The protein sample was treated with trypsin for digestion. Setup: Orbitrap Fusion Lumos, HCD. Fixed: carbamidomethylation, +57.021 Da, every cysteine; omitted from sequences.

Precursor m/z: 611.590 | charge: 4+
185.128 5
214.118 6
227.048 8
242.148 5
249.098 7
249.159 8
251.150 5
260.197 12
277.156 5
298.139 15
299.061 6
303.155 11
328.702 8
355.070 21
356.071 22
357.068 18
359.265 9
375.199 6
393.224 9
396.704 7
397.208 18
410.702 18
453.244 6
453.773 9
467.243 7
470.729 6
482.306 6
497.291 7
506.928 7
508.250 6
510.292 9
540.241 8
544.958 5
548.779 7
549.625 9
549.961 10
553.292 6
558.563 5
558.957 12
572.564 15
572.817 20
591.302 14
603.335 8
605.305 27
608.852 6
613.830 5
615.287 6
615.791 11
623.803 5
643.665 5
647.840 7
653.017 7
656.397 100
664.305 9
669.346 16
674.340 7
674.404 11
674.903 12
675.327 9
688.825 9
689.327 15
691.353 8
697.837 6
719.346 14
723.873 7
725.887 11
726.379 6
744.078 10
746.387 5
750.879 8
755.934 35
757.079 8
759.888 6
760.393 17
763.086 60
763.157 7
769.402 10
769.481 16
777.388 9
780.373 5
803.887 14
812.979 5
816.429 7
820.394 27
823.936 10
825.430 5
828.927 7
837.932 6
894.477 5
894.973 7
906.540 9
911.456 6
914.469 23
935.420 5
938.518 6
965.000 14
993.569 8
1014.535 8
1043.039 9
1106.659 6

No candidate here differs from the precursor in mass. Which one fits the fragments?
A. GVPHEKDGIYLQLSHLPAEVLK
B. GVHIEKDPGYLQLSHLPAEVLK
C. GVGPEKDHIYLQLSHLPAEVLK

Option C.

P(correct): 99%
Labelled peaks: y6 (656.397), y20+++ (763.086), y13++ (755.934), b8 (820.394), y20++++ isotope (572.817), b8++ (410.702), int. PAEV (397.208), b14-H2O++ (760.393), b12++ (669.346), y7 (769.481), y20++++ (572.564), int. PAE (298.139), y2 (260.197), y12++ isotope (674.903), b15+++ (558.957), b13++ (725.887), y12++ (674.404), b14++ (769.402), y19+++ (744.078), y8++ (453.773), b19++ (1043.039), y8 (906.540), int. PAEVL (510.292), y3 (359.265), y9 (993.569), y6++ (328.702), int. IY-CO (249.159), b15-H2O++ (828.927), b16++ isotope (894.973), y9++ (497.291), b9++ (467.243), b10++ (548.779), b15++ (837.932), y10 (1106.659), y11-H2O++ (608.852), y16++ (938.518), b3 (214.118), int. HI (251.150), int. IY (277.156), b16++ (894.477), int. LQ (242.148)